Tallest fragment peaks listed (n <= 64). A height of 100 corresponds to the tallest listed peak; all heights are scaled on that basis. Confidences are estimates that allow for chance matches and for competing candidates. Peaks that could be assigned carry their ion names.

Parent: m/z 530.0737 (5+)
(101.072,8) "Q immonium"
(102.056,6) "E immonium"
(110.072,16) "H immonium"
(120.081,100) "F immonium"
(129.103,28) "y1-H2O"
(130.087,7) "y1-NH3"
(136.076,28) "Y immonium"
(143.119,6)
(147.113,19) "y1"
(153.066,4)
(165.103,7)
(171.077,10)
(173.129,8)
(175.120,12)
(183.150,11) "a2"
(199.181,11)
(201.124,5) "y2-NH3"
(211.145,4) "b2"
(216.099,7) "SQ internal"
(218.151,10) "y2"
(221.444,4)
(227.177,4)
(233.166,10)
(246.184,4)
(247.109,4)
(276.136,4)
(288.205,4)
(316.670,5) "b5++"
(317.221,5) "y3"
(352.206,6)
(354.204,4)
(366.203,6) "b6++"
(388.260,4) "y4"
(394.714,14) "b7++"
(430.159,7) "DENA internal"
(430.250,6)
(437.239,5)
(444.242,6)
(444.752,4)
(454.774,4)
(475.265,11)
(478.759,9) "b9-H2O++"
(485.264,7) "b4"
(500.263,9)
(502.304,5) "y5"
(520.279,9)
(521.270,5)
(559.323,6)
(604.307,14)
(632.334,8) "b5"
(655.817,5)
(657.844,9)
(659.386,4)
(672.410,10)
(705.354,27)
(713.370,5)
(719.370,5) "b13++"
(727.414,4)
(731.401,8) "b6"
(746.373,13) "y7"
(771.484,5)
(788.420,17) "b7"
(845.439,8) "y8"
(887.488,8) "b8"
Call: PIHHFVGVSTFSQYTVVDENAVAK as its M+1 isotope
Match probability: 90%
Modifications: none | Bond coverage: 14 of 23 | Protein: Alcohol dehydrogenase 1C (ADH1C, P00326) | Location: 137-160 | Protein's organism: Homo sapiens | Measured neutral mass: 2645.332 Da (M+1 peak) | Residues whose order the peaks leave open: P1-I2, S9-Q13, Y14-V16, D18-E19

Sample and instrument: The sample was taken from Homo sapiens. The digesting enzyme was trypsin. Fragmentation used: HCD.